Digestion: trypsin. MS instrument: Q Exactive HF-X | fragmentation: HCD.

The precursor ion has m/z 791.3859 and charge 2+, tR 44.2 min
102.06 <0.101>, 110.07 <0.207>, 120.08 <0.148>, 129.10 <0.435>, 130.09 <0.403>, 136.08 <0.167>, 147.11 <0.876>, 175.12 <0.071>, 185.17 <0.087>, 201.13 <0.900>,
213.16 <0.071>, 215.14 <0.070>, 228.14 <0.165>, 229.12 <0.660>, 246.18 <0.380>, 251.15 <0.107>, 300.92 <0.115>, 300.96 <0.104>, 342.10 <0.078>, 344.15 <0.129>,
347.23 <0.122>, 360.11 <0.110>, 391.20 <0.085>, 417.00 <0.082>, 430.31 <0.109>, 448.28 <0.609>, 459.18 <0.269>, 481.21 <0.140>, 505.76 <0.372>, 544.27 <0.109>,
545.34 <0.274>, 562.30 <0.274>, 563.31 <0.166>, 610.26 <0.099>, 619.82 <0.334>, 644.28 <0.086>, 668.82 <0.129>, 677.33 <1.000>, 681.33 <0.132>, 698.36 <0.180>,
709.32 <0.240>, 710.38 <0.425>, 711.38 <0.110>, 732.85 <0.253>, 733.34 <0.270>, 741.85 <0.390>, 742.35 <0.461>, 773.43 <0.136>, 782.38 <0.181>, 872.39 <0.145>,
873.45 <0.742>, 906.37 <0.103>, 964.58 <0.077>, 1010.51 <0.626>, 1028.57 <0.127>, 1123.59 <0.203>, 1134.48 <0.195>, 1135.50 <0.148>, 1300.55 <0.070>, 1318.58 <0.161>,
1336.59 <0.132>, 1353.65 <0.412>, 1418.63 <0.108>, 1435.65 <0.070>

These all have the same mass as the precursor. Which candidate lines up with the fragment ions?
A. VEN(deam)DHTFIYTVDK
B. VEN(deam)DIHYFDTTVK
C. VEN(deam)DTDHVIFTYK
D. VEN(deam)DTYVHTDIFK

Answer: B
Matching the b and y ions to the spectrum gives 11 for A, 22 for B, 11 for C and 11 for D.

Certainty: 0.99
Interpreted peaks:
147.11: y_1
246.18: y_2
347.23: y_3
448.28: y_4
563.31: y_5
710.38: y_6
873.45: y_7
1010.51: y_8
505.76: y_8^2
1123.59: y_9
562.30: y_9^2
619.82: y_10^2
1353.65: y_11
677.33: y_11^2
741.85: y_12^2
229.12: b_2
344.15: b_3
459.18: b_4
709.32: b_6
872.39: b_7
1134.48: b_9
1336.59: b_11
1435.65: b_12
129.10: y_1-H2O
130.09: y_1-NH3
668.82: y_11-NH3^2
732.85: y_12-H2O^2
733.34: y_12-NH3^2
1318.58: b_11-H2O
1418.63: b_12-NH3
201.13: a_2
681.33: a_6
782.38: p-H2O^2
251.15: int. IH
342.10: int. EN(deam)D-H2O
360.11: int. EN(deam)D
481.21: int. N(deam)DIH
102.06: imm. E
110.07: imm. H
120.08: imm. F
136.08: imm. Y
742.35: y_12^2 iso1